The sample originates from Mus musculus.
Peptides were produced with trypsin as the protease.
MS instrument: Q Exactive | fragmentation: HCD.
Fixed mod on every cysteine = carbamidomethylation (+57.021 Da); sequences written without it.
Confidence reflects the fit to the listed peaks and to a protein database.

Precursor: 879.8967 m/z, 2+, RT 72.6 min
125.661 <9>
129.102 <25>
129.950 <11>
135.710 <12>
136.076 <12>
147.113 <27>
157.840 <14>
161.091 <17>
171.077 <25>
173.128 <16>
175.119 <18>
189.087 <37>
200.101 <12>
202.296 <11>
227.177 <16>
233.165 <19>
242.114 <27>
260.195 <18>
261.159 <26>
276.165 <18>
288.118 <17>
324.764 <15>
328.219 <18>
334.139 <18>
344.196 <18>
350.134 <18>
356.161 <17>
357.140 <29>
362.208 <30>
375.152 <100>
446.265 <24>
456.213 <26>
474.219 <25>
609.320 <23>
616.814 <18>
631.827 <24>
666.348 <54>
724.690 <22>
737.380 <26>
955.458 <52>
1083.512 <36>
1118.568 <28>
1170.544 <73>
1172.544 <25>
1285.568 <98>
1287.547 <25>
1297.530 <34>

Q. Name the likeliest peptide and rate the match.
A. STADVDSGASMAGYADLK
Assignment confidence: 99%

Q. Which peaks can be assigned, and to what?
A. y1-H2O 129.102; imm(Y) 136.076; y1 147.113; a2 161.091; b2-H2O 171.077; b2 189.087; b3-H2O 242.114; y2 260.195; int TAD 288.118; int YAD 350.134; b4-H2O 357.140; b4 375.152; y4 446.265; b5-H2O 456.213; b5 474.219; y5 609.320; y6 666.348; y7 737.380; y9 955.458; y11 1083.512; y12 1170.544; y13 1285.568

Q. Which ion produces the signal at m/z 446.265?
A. Identity of m/z 446.265: y4 - the last 4 residues (ADLK), charge 1+.

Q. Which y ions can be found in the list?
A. y1, y2, y4, y5, y6, y7, y9, y11, y12 and y13.

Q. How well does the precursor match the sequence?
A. That is an error of +0.6 ppm, since the calculated m/z is 879.8962.